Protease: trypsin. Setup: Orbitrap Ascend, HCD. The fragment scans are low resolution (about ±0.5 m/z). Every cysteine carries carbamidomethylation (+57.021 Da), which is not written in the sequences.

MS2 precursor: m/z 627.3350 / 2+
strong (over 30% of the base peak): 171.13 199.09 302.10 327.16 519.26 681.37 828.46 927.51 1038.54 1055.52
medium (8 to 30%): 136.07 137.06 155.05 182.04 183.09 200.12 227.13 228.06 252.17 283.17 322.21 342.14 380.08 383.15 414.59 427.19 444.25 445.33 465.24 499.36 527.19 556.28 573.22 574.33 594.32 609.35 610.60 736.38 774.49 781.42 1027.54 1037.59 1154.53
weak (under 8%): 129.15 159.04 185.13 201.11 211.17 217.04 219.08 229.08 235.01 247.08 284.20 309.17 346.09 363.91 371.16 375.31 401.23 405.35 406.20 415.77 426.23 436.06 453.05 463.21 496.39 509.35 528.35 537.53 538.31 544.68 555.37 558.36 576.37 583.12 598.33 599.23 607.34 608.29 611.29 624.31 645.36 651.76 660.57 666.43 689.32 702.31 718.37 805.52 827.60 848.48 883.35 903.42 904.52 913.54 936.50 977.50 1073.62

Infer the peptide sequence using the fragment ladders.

The precursor ion (m/z 627.3350, charge 2+) has a neutral mass of 1252.655 Da.

y ladder from the C-terminus, baseline water + proton = 19.018:
y ion 155.05: +136.03 = a gap, not read here
y ion 302.10: +147.05 = F
y ion 465.24: +163.14 = Y
y ion 594.32: +129.08 = E
y ion 681.37: +87.05 = S
y ion 828.46: +147.09 = F
y ion 927.51: +99.05 = V
y ion 1055.52: +128.01 = K/Q
y ion 1154.53: +99.01 = V
From the last y ion to the whole peptide (MH+): 99.13 = V

b series, read from the N-terminus, starting from a proton (1.007):
b2 199.09: +198.08 = a gap that fits P + T, or V + V (order open)
b3 327.16: +128.07 = K/Q
b4 426.23: +99.07 = V
b5 573.22: +146.99 = F

The steps fix VV(K/Q)VFSEYF[136.03 Da], where a mass stands for residues that they leave open.

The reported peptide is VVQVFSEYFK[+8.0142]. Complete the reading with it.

136.03: K[+8.0142], 136.109 by calculation
The peptide's calculated mass is 1252.658 Da.

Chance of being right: 99%
Peak annotations: 136.07 immonium Y | 155.05 y1+ | 171.13 a2+ | 199.09 b2+ | 302.10 y2+ | 309.17 b3-H2O+ | 327.16 b3+ | 414.59 y6++ | 426.23 b4+ | 465.24 y3+ | 519.26 y8-H2O++ | 555.37 b5-H2O+ | 556.28 b5-NH3+ | 573.22 b5+ | 594.32 y4+ | 681.37 y5+ | 828.46 y6+ | 927.51 y7+ | 1037.59 y8-H2O+ | 1055.52 y8+ | 1154.53 y9+